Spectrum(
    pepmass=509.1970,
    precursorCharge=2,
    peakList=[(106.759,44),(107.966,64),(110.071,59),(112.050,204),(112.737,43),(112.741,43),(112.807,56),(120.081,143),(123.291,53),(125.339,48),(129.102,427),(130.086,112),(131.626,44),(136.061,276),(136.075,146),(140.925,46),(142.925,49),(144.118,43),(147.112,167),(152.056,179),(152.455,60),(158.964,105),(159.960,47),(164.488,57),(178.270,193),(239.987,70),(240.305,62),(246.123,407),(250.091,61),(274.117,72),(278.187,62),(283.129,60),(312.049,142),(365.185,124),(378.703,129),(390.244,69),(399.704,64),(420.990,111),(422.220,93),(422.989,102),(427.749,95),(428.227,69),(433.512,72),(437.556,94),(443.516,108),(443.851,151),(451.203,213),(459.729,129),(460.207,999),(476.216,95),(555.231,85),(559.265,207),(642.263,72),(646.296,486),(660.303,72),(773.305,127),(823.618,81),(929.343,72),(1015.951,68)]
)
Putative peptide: GS[Phospho]FSGHSMK
Match confidence: 0.98
Calculated mass: 1016.3787 Da | Error: +0.8 ppm | Matched intensity: 40% | Backbone bonds with an ion: 4 of 8 | Observed mass: 1016.379 Da | Order not fixed by the main ion series: G1-F3, G5-H6, S7-M8
Annotation: 110.07 is immonium H | 120.08 is immonium F | 129.10 is y1-H2O+ | 130.09 is y1-NH3+ | 147.11 is y1+ | 274.12 is b3-H3PO4+ | 365.19 is y3+ | 460.21 is p-H3PO4++ | 555.23 is b6-H3PO4+ | 559.27 is y5+ | 642.26 is b7-H3PO4+ | 646.30 is y6+ | 773.31 is b8-H3PO4+

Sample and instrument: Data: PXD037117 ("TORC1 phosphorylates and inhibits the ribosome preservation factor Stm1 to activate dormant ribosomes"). Species listed for the study: Saccharomyces cerevisiae and Homo sapiens. Sample conditions: extract: phosphopeptides (Fe(III)-IMAC enrichment). Instrument used: Orbitrap Fusion Lumos.